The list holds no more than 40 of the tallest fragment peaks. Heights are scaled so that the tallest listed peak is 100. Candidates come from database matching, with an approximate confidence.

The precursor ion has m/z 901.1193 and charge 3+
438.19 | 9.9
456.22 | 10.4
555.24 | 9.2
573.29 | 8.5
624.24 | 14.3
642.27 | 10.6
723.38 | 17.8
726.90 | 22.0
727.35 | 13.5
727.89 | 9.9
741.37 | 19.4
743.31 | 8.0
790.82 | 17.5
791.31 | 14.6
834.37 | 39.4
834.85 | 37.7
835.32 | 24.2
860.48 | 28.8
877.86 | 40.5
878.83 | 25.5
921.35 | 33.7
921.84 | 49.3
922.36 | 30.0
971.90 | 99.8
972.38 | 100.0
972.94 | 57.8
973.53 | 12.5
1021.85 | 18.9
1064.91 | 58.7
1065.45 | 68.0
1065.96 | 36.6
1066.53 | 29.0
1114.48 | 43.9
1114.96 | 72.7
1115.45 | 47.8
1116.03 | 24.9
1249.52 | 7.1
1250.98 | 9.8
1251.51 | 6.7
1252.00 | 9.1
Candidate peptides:
  SLSSVVSVTSSSQPVTCNVAHPATNTK (confidence 90%)
Precursor neutral mass: 2700.336 Da
Ion assignments:
mz,ion
972.38,y19(2+)
1114.96,y22(2+)
1065.45,y21(2+)
921.84,y18(2+)
877.86,y17(2+)
834.37,y16(2+)
860.48,b9
726.90,y14(2+)
741.37,b8-H2O
1021.85,y20(2+)
723.38,b15(2+)
790.82,y15(2+)
642.27,b7-H2O
456.22,b5-H2O
1250.98,y25(2+)
555.24,b6-H2O
573.29,b6
1249.52,b13

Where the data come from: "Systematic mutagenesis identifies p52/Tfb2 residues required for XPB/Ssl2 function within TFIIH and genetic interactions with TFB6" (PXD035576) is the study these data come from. Sample source (organism): Saccharomyces cerevisiae. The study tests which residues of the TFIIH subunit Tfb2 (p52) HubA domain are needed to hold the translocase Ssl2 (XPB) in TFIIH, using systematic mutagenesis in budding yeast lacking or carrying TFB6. The sample: material: Rad3-protein A immunoprecipitate (TFIIH) from whole-cell extract; medium: CSM minus leucine; extract: IgG pull-down, TEV elution, trypsin digest. Digestion protease: trypsin. What were the spectra measured on? Orbitrap Eclipse. MS2 resolution: low (0.5 m/z tolerance).